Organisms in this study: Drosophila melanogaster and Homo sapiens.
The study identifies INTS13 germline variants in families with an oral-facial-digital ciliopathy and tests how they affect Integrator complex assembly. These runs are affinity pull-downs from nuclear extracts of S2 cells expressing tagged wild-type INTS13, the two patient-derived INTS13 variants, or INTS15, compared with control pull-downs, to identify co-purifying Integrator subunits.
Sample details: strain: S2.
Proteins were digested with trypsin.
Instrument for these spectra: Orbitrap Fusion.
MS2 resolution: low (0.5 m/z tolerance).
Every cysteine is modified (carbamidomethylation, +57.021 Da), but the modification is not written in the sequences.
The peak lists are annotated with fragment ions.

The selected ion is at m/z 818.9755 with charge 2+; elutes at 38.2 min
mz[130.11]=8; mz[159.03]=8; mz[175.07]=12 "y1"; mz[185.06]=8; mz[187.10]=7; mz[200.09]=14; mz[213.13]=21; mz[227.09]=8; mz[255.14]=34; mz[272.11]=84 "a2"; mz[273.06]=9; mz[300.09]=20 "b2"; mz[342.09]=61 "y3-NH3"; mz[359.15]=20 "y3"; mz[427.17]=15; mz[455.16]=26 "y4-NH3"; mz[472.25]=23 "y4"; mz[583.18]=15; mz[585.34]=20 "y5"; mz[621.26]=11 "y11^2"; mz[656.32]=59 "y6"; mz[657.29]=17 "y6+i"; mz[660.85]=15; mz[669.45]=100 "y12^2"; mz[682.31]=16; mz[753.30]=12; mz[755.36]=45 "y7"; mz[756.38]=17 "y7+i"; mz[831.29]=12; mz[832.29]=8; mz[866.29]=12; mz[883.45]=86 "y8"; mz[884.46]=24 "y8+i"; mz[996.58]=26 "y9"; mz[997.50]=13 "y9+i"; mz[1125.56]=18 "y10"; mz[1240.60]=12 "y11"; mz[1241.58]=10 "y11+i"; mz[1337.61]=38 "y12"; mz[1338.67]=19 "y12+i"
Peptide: WLPDEIQVALLAIR (confidence 0.99)
Molecular formula: C77H125N19O20
Error: +1.0 ppm
Backbone bonds with an ion: 11 of 13
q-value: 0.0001